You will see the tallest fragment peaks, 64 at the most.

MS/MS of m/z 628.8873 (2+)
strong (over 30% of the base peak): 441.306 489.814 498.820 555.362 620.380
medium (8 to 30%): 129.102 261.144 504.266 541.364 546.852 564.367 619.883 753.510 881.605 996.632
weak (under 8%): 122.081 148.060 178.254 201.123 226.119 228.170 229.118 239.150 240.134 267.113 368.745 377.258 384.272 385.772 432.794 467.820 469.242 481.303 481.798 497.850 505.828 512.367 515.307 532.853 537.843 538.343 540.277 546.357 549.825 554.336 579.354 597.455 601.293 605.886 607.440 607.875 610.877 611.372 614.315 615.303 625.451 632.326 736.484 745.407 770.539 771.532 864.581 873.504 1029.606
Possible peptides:
* VKRKLQKDLE | high, 99%
Modified residues: none; Monoisotopic mass: 1255.7612 Da; Cleavages seen: 9 of 9; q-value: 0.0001; Source protein: Myosin-9 (MYH9, P35579); Location: 1386-1395
Identified fragments: y1 148.060, int(DL-CO) 201.123, b2 228.170, int(DL) 229.118, y2 261.144, b6-NH3++ 368.745, b6++ 377.258, b3 384.272, b7-NH3++ 432.794, b7++ 441.306, b8-H2O++ 489.814, b8++ 498.820, y4 504.266, b4 512.367, y8++ 515.307, b9-H2O++ 546.357, b9-NH3++ 546.852, b9++ 555.362, y9++ 579.354, a5 597.455, b5-H2O 607.440, y5-H2O 614.315, y5-NH3 615.303, prec-H2O++ 619.883, prec-NH3++ 620.380, b5 625.451, y5 632.326, b6-NH3 736.484, y6 745.407, b6 753.510, b7-NH3 864.581, y7 873.504, b7 881.605, b8 996.632, y8 1029.606

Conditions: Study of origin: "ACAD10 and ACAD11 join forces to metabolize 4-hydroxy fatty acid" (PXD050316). The sample was taken from Homo sapiens. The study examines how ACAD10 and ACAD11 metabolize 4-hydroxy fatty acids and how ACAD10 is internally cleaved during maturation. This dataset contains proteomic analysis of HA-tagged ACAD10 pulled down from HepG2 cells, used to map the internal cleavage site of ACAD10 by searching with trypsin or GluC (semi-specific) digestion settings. Sample details: material: cell lysate affinity pull-down; extract: anti-HA pull-down. Protease for the digest: Glu-C. Setup: Orbitrap Fusion Lumos, HCD.